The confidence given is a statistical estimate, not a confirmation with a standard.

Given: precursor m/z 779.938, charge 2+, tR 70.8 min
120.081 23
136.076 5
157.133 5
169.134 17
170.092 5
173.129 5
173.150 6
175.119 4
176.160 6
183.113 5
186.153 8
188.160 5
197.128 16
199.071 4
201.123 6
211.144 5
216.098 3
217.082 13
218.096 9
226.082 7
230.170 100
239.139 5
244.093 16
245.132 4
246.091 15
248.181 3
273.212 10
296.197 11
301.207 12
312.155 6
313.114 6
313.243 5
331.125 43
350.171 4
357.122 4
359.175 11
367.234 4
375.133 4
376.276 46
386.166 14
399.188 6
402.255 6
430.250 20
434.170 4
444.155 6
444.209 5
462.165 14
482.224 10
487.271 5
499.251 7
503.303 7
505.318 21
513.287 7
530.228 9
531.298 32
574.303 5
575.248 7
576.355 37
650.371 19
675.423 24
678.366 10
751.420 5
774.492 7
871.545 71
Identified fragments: 376.276 [y1], 505.318 [y2], 576.355 [y3], 675.423 [y4], 774.492 [y5], 871.545 [y6], 201.123 [b2], 444.209 [b4], 575.248 [b5], 183.113 [b2-18], 312.155 [b3-18], 173.129 [a2], 296.197 [int. PVV], 313.114 [int. SEN-18], 331.125 [int. SEN], 357.122 [int. ENM-18], 359.175 [int. NMI], 367.234 [int. PVVA], 375.133 [int. ENM], 462.165 [int. SENM], 230.170 [cleaved tag]
Peptide candidates:
* ISENMIPVVAEK(tmt) (prob. 99%)
Modified residues: a TMT 6/10/11-plex tag on K12; Bond coverage: 9 of 11; Protein's organism: Mus musculus; Stretches of unproven order: I1-S2, E3-N4

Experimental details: Organism(s): Mus musculus. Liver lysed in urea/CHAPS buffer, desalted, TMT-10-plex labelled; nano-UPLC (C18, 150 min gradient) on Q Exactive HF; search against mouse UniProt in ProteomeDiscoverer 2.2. The sample: material: liver. The digesting enzyme was trypsin. Recorded on Q Exactive HF.